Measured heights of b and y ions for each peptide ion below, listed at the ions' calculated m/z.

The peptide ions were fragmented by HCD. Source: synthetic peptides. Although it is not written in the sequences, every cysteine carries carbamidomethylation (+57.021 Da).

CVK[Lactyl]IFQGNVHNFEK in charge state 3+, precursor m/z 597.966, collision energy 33
• 147.113(45) <y1>
• 276.155(10) <y2>
• 337.666(7) <y5^2+>
• 423.224(15) <y3>
• 472.733(14) <y8^2+>
• 536.762(11) <y9^2+>
• 537.267(54) <y4>
• 610.296(53) <y10^2+>
• 666.838(26) <y11^2+>
• 674.326(71) <y5>
• 766.896(21) <y12^2+>
• 773.394(22) <y6>
• 887.437(22) <y7>
• 944.458(100) <y8>
• 1072.517(35) <y9>
• 1219.585(72) <y10>
• 1332.670(10) <y11>

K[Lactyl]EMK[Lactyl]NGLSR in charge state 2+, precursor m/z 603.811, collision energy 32
• 175.119(33) <y1>
• 262.151(24) <y2>
• 330.166(56) <b2>
• 331.165(8) <b4^2+>
• 375.235(4) <y3>
• 432.257(29) <y4>
• 439.232(8) <y7^2+>
• 461.206(19) <b3>
• 473.239(1) <b7^2+>
• 546.299(49) <y5>
• 746.416(43) <y6>
• 775.365(4) <b5>
• 877.456(100) <y7>
• 1006.499(38) <y8>

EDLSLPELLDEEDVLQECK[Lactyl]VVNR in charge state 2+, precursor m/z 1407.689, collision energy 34
• 175.119(79) <y1>
• 245.077(100) <b2>
• 289.162(54) <y2>
• 358.161(63) <b3>
• 388.230(78) <y3>
• 445.193(28) <b4>
• 487.299(44) <y4>
• 687.415(28) <y5>